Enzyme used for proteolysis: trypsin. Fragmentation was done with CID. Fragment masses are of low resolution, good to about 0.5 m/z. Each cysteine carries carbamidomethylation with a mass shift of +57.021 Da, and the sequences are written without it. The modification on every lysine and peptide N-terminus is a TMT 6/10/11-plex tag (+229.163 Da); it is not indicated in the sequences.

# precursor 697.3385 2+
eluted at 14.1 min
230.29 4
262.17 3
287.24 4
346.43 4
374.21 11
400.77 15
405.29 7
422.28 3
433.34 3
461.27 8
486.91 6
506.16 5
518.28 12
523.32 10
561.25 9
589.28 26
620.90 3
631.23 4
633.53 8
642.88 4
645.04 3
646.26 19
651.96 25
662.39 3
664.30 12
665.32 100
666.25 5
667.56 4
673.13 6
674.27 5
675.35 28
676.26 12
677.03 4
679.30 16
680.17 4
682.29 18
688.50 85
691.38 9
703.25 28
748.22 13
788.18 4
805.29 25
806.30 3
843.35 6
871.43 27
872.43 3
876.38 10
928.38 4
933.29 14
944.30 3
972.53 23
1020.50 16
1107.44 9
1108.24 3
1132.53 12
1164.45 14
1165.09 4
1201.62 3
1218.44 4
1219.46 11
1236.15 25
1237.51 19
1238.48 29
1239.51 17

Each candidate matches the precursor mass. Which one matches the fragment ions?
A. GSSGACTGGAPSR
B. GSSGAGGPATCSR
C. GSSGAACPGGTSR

Answer: B
b and y ions matched: 15 for A, 22 for B and 13 for C.

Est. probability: 99%
Explained peaks: [(262.17, "y2"), (287.24, "b1"), (374.21, "b2"), (422.28, "y3"), (433.34, "a3"), (461.27, "b3"), (506.16, "y4-NH3"), (518.28, "b4"), (523.32, "y4"), (561.25, "a5"), (589.28, "b5"), (646.26, "b6"), (675.35, "a7"), (688.50, "precursor-H2O(2+)"), (691.38, "y6"), (703.25, "b7"), (748.22, "y7"), (805.29, "y8"), (806.30, "y8+i"), (871.43, "b9"), (872.43, "b9+i"), (876.38, "y9"), (933.29, "y10"), (972.53, "b10"), (1020.50, "y11"), (1107.44, "y12"), (1108.24, "y12+i"), (1132.53, "b11"), (1201.62, "b12-H2O"), (1219.46, "b12")]